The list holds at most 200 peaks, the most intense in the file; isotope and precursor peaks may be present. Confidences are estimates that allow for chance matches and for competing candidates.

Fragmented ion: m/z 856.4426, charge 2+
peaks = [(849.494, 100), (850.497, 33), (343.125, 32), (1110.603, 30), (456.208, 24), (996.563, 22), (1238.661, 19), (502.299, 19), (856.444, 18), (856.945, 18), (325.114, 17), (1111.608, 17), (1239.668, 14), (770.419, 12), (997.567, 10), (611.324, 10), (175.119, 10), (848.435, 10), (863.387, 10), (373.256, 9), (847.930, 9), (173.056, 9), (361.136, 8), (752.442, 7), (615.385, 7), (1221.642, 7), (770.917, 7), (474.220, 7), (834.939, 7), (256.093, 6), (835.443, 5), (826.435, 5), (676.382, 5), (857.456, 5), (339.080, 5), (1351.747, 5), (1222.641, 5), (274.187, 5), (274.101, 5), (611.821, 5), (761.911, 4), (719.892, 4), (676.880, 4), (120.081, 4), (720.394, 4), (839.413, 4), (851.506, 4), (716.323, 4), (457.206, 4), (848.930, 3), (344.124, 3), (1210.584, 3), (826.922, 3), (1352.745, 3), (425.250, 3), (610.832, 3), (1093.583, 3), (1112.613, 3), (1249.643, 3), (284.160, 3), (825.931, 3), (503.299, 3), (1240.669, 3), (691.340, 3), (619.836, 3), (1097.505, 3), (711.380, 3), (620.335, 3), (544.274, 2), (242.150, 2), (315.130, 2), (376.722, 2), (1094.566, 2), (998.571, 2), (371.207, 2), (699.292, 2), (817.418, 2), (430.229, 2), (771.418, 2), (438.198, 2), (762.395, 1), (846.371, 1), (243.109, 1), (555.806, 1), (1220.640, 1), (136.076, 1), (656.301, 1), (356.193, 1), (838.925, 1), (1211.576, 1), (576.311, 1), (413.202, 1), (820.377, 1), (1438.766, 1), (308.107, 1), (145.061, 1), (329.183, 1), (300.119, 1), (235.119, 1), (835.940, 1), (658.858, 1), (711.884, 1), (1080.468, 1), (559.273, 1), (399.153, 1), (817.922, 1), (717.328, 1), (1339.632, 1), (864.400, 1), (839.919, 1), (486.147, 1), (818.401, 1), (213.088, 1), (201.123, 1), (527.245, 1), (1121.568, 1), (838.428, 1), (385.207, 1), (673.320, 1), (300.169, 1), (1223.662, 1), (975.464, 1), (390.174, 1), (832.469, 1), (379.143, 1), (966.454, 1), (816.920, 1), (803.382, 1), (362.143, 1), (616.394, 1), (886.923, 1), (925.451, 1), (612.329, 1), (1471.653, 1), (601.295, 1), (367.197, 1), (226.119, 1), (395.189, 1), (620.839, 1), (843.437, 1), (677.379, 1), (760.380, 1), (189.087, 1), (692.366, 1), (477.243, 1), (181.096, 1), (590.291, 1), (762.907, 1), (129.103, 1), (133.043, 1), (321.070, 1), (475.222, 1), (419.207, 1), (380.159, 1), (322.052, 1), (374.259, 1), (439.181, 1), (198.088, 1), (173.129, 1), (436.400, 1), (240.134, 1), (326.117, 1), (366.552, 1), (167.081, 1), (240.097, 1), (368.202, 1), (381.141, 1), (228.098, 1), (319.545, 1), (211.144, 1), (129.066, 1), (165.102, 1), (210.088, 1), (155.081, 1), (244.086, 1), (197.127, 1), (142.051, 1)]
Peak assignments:
120.081: imm. F
145.061: a1
173.056: b1
173.129: int SL-CO
175.119: y1
189.087: int TS
201.123: int SL
235.119: int PH
242.150: int LQ
243.109: int QN
256.093: b2-H2O
274.101: b2
274.187: y2
329.183: int SLQ
343.125: b3-H2O
356.193: int LQN
361.136: b3
362.143: b3 isotope
373.256: y3
374.259: y3 isotope
390.174: int QNF
425.250: y7++
430.229: int TSLQ
456.208: b4-H2O
474.220: b4
475.222: b4 isotope
477.243: int PHIE
502.299: y4
503.299: y4 isotope
555.806: y9++
576.311: int PHIEV
610.832: y10-H2O++
611.324: y10-NH3++
611.821: y10-NH3++ isotope
615.385: y5
619.836: y10++
620.335: y10++ isotope
620.839: y10++ 2nd isotope
676.382: y11++
676.880: y11++ isotope
677.379: y11++ 2nd isotope
699.292: b6-NH3
711.380: y12-NH3++
711.884: y12-NH3++ isotope
716.323: b6
717.328: b6 isotope
719.892: y12++
720.394: y12++ isotope
752.442: y6
760.380: b13-H2O++
761.911: y13-NH3++
770.419: y13++
770.917: y13++ isotope
771.418: y13++ 2nd isotope
832.469: y7-NH3
846.371: b7-NH3
847.930: prec-NH3++
848.435: prec-NH3++ isotope
848.930: prec-NH3++ 2nd isotope
849.494: y7
850.497: y7 isotope
851.506: y7 2nd isotope
856.444: prec++
856.945: prec++ isotope
863.387: b7
996.563: y8
997.567: y8 isotope
998.571: y8 2nd isotope
1080.468: b9-NH3
1093.583: y9-NH3
1097.505: b9
1110.603: y9
1111.608: y9 isotope
1112.613: y9 2nd isotope
1210.584: b10
1221.642: y10-NH3
1222.641: y10-NH3 isotope
1238.661: y10
1239.668: y10 isotope
1240.669: y10 2nd isotope
1339.632: b11
1351.747: y11
1352.745: y11 isotope
Assignment: [Carbamyl]-ETSLQNFPHIEVVR, probability 99%
Mods: carbamylation on the N-terminus
Calculated monoisotopic mass: 1710.8689 Da
Explained intensity: 80%
Bond coverage: 13 of 13
Source protein: DNA endonuclease RBBP8 (RBBP8, Q99708)
Protein positions: 787-800
Taxon: Homo sapiens
Observed mass: 1710.871 Da
Residues the ladder does not order: none

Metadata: In terms of species, the sample is from Homo sapiens. The protein sample was treated with trypsin for digestion. Note that fragmentation was by HCD.